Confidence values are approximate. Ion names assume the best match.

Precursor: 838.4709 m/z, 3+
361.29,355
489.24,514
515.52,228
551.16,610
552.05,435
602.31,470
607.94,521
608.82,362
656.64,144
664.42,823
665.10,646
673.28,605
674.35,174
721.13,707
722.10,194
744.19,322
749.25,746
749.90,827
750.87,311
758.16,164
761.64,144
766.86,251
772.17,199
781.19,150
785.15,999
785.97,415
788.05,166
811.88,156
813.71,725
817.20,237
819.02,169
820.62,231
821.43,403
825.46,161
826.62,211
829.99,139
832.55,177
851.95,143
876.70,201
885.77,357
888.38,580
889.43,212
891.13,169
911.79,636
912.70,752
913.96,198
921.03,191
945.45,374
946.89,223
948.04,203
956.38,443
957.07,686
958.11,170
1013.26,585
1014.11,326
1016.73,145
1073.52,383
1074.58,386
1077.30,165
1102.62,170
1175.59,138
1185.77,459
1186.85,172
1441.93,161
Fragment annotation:
361.29  y3
489.24  y4
602.31  y5
673.28  y6
674.35  y6 isotope
721.13  b12^2+
749.90  b13^2+
785.15  b14^2+
813.71  b15^2+
832.55  prec-H2O^3+
876.70  b17-H2O^2+
885.77  b17^2+
888.38  y9
889.43  y9 isotope
921.03  b18^2+
945.45  y10
956.38  b19^2+
1013.26  b20^2+
1073.52  y12
1077.30  b21^2+
Suggested sequence: (tmt)-ASFVGPLEALLLGAGGSAALQDAR, 0.99
Elemental formula: C109[13C]4H186N29[15N]O34
Calculated mass: 2512.3852 Da
Bond coverage: 9 of 23
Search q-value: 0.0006

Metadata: Organism of origin: Paratrimastix pyriformis. Sample conditions: material: cells; tmt channels: differential centrifugation subcellular fractions (LOPIT). Protein digestion was performed with trypsin. MS/MS on Orbitrap Fusion, fragmentation by CID. MS2 resolution: low (0.5 m/z tolerance).